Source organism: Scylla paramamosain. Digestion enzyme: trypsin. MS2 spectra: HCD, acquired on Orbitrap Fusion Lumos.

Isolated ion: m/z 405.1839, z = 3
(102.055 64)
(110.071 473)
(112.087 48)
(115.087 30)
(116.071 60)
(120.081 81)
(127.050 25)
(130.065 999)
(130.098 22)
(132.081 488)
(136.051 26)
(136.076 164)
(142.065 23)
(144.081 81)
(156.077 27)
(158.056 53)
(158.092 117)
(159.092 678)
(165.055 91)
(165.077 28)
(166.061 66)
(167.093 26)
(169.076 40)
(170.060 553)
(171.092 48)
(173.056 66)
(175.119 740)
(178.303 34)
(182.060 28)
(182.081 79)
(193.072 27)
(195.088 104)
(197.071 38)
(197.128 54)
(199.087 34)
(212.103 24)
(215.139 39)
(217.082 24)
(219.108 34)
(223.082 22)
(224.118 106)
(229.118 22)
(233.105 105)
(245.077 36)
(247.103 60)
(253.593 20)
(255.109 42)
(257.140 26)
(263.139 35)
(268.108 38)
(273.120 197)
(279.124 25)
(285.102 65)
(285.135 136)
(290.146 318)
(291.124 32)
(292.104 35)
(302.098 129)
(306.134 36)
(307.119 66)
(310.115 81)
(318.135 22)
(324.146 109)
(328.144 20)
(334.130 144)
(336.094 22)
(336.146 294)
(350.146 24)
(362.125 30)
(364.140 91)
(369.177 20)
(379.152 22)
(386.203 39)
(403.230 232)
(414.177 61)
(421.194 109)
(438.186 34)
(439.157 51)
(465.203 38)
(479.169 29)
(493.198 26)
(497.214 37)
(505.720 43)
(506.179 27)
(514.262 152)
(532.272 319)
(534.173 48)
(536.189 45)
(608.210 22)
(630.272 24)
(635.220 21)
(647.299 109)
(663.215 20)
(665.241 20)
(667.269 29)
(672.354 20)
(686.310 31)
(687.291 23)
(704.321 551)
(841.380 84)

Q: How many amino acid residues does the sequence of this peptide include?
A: Number of residues: 9.

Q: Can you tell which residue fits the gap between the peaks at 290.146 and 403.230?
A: gap=113.084; residue=leucine or isoleucine (L/I); residue mass=113.084

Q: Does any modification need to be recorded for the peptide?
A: No, none.

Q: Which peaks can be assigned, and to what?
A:
102.055 → imm. E
110.071 → imm. H
112.087 → imm. R-NH3
158.092 → y1-NH3+
159.092 → imm. W
167.093 → internal-HG-CO
173.056 → internal-GD
175.119 → y1+
195.088 → internal-HG
217.082 → internal-DE-CO
229.118 → internal-ID
245.077 → internal-DE
273.120 → y2-NH3+
290.146 → y2+
302.098 → internal-GDE
310.115 → internal-HGD
324.146 → internal-WH
386.203 → y3-NH3+
403.230 → y3+
421.194 → y7++
439.157 → internal-HGDE
505.720 → y8-NH3++
514.262 → y4-H2O+
532.272 → y4+
630.272 → y5-NH3+
647.299 → y5+
686.310 → y6-H2O+
687.291 → y6-NH3+
704.321 → y6+
841.380 → y7+

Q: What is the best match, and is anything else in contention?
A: WWHGDEIDR (prob. 99%)